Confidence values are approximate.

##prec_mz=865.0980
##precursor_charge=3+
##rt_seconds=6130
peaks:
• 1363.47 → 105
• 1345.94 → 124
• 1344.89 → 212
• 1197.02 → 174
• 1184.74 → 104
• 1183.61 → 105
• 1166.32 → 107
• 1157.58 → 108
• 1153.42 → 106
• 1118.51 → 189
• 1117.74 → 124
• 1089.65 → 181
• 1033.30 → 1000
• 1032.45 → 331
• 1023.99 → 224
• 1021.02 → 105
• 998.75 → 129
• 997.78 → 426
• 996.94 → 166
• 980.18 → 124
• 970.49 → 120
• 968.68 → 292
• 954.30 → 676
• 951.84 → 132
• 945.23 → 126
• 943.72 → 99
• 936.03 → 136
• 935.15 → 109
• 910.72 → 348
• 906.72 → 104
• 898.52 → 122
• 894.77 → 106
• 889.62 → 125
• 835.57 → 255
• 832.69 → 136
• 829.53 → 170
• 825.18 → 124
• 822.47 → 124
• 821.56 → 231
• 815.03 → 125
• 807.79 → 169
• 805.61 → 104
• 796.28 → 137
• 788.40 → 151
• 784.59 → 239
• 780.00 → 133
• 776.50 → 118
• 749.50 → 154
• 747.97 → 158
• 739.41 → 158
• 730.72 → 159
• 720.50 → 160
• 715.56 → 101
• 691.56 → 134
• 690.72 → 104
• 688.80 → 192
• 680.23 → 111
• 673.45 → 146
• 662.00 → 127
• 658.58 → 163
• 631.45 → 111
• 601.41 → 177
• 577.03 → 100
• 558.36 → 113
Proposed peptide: DVDSLASSPITTTSSYFYGK(+43.01)AIAR
Reliability: 35%
Other contenders: none
Explained peaks:
601.41	b6 or y5
658.58	y6
821.56	y7
822.47	y7 13C
968.68	y8
1032.45	y19 2+

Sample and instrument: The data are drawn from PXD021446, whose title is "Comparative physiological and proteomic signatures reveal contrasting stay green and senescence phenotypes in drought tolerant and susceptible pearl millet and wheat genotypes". The study's record names Triticum aestivum and [Pennisetum] glaucum subsp. monodii. Conditions of this sample: extract: total protein, SDS-PAGE pre-fractionated, in-gel tryptic digest. Digestion protease: trypsin. Acquisition details: instrument LTQ Orbitrap Elite, fragmentation CID. The fragment scans are low resolution (about ±0.5 m/z).